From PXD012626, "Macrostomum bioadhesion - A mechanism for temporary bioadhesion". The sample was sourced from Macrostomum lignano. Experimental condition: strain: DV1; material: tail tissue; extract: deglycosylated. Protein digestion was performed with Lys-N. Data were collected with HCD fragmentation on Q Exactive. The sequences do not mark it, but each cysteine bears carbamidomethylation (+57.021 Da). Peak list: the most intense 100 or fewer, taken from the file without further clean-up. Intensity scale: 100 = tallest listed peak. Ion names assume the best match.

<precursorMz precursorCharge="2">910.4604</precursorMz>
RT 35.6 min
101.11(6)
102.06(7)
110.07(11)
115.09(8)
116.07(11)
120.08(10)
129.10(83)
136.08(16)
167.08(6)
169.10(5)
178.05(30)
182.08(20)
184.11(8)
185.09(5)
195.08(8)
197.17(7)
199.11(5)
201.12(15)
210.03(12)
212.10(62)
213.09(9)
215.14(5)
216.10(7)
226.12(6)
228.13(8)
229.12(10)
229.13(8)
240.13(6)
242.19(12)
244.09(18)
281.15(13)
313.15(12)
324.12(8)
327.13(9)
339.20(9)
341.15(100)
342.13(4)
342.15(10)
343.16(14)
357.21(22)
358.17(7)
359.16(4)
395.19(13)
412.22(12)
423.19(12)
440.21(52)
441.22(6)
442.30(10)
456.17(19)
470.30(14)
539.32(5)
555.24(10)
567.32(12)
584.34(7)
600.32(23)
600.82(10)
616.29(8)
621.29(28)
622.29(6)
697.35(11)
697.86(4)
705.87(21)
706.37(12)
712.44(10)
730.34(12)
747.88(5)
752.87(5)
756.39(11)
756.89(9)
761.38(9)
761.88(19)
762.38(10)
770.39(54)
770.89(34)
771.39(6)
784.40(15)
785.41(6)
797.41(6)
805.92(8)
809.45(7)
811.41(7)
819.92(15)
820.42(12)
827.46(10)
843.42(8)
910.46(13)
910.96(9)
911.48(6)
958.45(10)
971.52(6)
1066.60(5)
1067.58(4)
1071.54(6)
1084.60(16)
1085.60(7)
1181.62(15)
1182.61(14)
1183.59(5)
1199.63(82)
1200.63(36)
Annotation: PNE internal = 341.15, b11+ = 1199.63, b14++ = 770.39, LDPN internal = 440.21, b11+ isotope = 1200.63, b14++ isotope = 770.89, y5+ = 621.29, b11++ = 600.32, b3+ = 357.21, b13++ = 705.87, y1+ = 182.08, DPNE internal = 456.17, b14-NH3++ = 761.88, b10+ = 1084.60, imm Y = 136.08, b11-H2O+ = 1181.62, b15++ = 819.92, b4+ = 470.30, DIN internal = 343.16, y2+ = 281.15, parent++ = 910.46, b15++ isotope = 820.42, b5-NH3+ = 567.32, b13++ isotope = 706.37, b2+ = 242.19, b13-NH3++ = 697.35, b6+ = 712.44, a4+ = 442.30, b7+ = 827.46, PNE internal isotope = 342.15, b14-NH3++ isotope = 762.38, b11++ isotope = 600.82, b14-H2O++ = 761.38, b3-H2O+ = 339.20, DPN internal = 327.13, parent++ isotope = 910.96, NKD internal = 358.17, b7-H2O+ = 809.45, b5+ = 584.34, imm E = 102.06, b15-NH3++ = 811.41, b10+ isotope = 1085.60, LDPN internal isotope = 441.22, y5+ isotope = 622.29, b9+ = 971.52, a1+ = 101.11, b14++ 2nd isotope = 771.39, b10-H2O+ = 1066.60, b13-NH3++ isotope = 697.86, b10-NH3+ = 1067.58
Proposed peptide: KLDINKDGSLDPNEVY
Confidence in the match: 0.99
Modified residues: none; Elemental formula: C79H126N20O29; Calculated mass: 1818.9000 Da; Mass error: +3.5 ppm; Share of listed intensity explained: 60%